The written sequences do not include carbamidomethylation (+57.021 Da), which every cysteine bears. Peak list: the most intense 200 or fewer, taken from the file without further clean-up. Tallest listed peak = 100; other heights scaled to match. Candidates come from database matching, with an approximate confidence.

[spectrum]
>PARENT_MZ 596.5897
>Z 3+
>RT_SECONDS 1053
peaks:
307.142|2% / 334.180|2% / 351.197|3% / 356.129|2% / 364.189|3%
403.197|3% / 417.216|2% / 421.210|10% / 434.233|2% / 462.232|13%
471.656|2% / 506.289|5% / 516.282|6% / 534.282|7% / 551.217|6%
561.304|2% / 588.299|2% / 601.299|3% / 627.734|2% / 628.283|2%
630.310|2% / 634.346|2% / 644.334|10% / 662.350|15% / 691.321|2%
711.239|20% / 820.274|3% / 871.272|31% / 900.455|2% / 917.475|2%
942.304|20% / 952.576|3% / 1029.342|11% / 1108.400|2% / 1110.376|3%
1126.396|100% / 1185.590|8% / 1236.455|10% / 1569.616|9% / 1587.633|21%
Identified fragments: 307.142 y2; 356.129 y5²⁺; 364.189 b3; 403.197 b4-H2O; 421.210 b4; 462.232 int. YGIQ; 471.656 y7²⁺; 516.282 b5-H2O; 534.282 b5; 551.217 y4; 627.734 y10²⁺; 644.334 b6-H2O; 662.350 b6; 711.239 y5; 871.272 y6; 900.455 b9-NH3; 917.475 b9; 942.304 y7; 1029.342 y8; 1108.400 y9-H2O; 1126.396 y9; 1236.455 y10-H2O; 1569.616 y13-H2O; 1587.633 y13
First choice: TVYGIQPSACCDECK (prob. 99%)
Explained intensity: 87% | Bond coverage: 11 of 14

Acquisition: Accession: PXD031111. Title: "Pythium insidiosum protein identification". The biological material was derived from Pythium sp. PV So7. Sample details: strain: Pi-S; material: cell-free culture filtrate; medium: Sabouraud dextrose broth; time: 7 days; treatment: 25 °C (ambient temperature). The proteins were cleaved with trypsin. Instrument of acquisition: Bruker Daltonics micrOTOF series.